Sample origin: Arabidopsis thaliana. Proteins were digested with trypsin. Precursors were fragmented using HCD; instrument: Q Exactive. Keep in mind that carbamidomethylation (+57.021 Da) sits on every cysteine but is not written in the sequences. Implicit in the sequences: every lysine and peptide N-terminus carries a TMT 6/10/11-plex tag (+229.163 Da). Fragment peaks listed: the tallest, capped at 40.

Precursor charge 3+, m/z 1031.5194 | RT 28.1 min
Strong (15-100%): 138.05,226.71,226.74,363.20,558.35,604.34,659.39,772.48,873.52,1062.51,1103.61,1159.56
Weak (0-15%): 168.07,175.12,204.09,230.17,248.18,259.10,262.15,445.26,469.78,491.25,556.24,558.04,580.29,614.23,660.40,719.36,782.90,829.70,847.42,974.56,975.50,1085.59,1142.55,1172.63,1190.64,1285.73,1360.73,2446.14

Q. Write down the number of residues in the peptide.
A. Peptide length = 27 residues.

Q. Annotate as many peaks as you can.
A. 175.12 [y1], 262.15 [y2], 363.20 [y3], 491.25 [y4], 604.34 [y5], 719.36 [y6], 847.42 [y7], 975.50 [y8], 1062.51 [y9], 1159.56 [y10], 580.29 [y10²⁺], 445.26 [b2], 558.35 [b3], 659.39 [b4], 772.48 [b5], 873.52 [b6], 974.56 [b7], 1103.61 [b8], 1190.64 [b9], 1360.73 [b11], 1142.55 [y10-NH3], 1085.59 [b8-H2O], 1172.63 [b9-H2O], 1285.73 [b10-H2O], 259.10 [int(SGN)], 556.24 [int(PSQQD)], 230.17 [intact tag]

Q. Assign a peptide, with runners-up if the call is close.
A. SQITLTTESLGSGNSDIPSQQDLQTSR
Reliability: very high

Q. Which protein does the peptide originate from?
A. Symplekin (AXX17_At1g27980, A0A178WK22), residues 956 to 982 (other genes whose proteins hold it: 6).

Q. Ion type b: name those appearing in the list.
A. b2, b3, b4, b5, b6, b7, b8, b9 and b11.